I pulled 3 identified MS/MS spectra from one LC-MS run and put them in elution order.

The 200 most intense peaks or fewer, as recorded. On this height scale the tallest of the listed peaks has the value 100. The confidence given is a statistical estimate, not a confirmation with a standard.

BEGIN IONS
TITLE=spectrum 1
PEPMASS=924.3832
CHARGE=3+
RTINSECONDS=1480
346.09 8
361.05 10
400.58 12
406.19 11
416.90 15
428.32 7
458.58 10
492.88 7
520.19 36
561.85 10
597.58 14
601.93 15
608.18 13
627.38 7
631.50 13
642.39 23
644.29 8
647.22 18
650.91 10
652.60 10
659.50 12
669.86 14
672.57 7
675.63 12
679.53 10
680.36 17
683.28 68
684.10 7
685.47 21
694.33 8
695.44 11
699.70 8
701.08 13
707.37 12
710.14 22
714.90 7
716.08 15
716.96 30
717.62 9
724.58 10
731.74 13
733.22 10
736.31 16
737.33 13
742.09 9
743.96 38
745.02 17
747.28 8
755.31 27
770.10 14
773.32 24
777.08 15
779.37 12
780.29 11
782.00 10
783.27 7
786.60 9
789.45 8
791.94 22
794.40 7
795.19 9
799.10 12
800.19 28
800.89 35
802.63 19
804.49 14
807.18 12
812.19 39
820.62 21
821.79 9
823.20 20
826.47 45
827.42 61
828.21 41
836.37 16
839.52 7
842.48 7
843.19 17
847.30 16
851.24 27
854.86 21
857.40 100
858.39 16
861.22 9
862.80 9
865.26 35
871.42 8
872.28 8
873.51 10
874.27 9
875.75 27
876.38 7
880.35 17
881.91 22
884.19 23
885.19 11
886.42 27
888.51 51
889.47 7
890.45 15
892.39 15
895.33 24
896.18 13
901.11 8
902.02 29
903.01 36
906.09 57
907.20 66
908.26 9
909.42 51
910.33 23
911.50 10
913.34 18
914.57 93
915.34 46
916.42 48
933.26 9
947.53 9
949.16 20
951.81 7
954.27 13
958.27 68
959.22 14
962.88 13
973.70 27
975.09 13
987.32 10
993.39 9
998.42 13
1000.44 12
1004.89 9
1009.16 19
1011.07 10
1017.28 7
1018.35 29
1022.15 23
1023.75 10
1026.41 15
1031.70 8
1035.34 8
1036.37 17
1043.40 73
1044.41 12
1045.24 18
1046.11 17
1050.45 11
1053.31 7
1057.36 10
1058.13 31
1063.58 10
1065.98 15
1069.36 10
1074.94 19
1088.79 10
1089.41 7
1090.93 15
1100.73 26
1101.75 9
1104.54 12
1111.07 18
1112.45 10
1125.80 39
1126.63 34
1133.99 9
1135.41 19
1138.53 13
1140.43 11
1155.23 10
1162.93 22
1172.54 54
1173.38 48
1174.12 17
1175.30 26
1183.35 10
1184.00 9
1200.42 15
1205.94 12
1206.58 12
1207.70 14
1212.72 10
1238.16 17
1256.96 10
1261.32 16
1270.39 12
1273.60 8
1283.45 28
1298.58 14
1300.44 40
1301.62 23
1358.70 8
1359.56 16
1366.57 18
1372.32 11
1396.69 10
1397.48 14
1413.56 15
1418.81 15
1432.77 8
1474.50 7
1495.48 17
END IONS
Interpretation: C[+71.0371]GESGHLAKDC[+71.0371]DLQEDAC[+71.0371]YNC[+71.0371]GR, 0.90
Annotation: 406.19 y(3), 520.19 y(4), 683.28 y(5), 857.40 y(6), 1043.40 y(8), 1172.54 y(9), 1300.44 y(10), 1413.56 y(11), 707.37 y(11)^2+, 909.42 y(14)^2+, 1009.16 y(16)^2+, 1133.99 y(18)^2+, 361.05 b(3), 755.31 b(7), 826.47 b(8), 1069.36 b(10), 736.31 b(13)^2+, 865.26 b(15)^2+, 958.27 b(17)^2+, 684.10 y(5) isotope, 858.39 y(6) isotope, 1044.41 y(8) isotope, 1173.38 y(9) isotope, 1301.62 y(10) isotope

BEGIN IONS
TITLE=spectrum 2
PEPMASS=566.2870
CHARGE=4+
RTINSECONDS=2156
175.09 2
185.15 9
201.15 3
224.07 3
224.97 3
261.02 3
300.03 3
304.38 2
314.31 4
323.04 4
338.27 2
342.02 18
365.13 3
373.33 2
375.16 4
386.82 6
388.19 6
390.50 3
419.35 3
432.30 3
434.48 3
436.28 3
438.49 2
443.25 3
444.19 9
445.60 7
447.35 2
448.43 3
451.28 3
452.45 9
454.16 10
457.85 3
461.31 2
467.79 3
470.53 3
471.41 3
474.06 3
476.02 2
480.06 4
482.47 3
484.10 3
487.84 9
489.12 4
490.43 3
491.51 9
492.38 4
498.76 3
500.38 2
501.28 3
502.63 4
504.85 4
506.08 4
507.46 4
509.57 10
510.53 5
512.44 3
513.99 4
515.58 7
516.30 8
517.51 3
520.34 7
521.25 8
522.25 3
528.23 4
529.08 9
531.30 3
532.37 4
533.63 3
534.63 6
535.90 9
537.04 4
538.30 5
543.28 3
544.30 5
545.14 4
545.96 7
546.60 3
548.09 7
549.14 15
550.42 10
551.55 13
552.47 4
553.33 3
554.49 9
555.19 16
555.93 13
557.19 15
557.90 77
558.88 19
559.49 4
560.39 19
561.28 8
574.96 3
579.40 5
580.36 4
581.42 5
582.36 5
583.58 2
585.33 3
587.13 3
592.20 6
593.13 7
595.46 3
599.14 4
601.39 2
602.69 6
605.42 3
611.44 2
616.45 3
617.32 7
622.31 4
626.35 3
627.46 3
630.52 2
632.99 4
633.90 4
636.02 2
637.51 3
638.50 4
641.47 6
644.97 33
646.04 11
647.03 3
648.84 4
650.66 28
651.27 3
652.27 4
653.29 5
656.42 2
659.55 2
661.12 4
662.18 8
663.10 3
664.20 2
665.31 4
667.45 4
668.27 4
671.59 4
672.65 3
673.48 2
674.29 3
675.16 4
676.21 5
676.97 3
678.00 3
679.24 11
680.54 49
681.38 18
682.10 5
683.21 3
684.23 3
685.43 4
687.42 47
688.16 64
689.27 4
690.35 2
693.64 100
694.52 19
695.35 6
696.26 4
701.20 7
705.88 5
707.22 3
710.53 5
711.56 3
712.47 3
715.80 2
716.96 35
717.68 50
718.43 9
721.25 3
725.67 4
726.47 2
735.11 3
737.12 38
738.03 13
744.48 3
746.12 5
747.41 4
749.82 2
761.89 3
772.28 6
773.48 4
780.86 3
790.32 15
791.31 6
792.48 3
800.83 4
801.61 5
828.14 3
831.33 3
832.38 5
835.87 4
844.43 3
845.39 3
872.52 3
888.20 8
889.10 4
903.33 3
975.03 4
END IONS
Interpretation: IAEC[+71.0371]SSQLAEEEEKAKNLAK, 0.90
From protein: Myosin-10 (Myh10, Q61879)
Annotation: 644.97 y(11)^2+, 680.54 y(12)^2+, 454.16 y(12)^3+, 737.12 y(13)^2+, 650.66 y(17)^3+, 693.64 y(18)^3+, 185.15 b(2), 662.18 b(6), 790.32 b(7), 452.45 b(8)^2+, 557.19 b(5)-H2O, 663.10 b(6) isotope, 791.31 b(7) isotope

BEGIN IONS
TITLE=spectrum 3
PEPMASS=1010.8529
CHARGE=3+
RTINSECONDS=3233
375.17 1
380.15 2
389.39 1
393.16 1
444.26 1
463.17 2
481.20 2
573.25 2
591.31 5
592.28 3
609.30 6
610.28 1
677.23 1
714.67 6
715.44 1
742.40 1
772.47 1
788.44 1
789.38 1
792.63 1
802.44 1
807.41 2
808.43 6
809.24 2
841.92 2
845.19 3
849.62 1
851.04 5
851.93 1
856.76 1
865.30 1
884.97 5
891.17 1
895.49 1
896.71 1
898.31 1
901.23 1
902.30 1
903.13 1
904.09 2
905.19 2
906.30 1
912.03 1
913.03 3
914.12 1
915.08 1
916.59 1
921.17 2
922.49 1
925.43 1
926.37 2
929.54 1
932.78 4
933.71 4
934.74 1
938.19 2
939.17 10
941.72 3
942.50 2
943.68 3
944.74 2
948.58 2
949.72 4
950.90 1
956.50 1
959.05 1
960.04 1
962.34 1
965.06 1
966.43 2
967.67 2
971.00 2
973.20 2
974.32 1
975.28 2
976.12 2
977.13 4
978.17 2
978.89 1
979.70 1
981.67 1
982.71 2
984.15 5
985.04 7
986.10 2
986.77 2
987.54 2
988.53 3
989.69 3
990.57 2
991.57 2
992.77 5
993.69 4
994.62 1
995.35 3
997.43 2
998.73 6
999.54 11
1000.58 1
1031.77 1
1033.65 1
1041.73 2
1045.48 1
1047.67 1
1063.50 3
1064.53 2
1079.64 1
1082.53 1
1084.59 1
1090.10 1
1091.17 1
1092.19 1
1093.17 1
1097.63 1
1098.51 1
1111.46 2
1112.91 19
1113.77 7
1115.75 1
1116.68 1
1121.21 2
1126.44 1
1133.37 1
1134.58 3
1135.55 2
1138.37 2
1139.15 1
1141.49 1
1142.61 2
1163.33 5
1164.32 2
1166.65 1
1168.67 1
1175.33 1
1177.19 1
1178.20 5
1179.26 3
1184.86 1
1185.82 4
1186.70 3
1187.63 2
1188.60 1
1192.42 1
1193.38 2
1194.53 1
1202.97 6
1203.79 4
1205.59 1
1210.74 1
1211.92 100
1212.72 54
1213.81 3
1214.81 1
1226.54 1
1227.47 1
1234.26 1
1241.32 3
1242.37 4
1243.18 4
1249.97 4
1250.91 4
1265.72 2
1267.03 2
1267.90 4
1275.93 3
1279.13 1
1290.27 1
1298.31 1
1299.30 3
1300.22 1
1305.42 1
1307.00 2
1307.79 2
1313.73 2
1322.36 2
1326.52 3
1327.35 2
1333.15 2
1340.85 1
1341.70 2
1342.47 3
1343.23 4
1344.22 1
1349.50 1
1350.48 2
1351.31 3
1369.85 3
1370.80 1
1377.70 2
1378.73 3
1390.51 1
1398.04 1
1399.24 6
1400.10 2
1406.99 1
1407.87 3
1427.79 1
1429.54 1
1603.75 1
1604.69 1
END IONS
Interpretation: SEYTQPTPIQC[+71.0371]QGVPVALSGRDMIGIAK, 0.90
From protein: ATP-dependent RNA helicase DDX42 (Ddx42, Q810A7)
Annotation: 1112.91 y(21)^2+, 1163.33 y(22)^2+, 1211.92 y(23)^2+, 939.17 y(26)^3+, 380.15 b(3), 481.20 b(4), 609.30 b(5), 1265.72 b(23)^2+, 1322.36 b(24)^2+, 463.17 b(4)-H2O, 591.31 b(5)-H2O, 999.54 b(9)-H2O, 610.28 b(5) isotope, 1000.58 b(9)-H2O isotope

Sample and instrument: The biological material was derived from Mus musculus. Cleaved with trypsin. Fragmentation by CID. Low-resolution MS/MS; allow 0.5 m/z on fragment masses.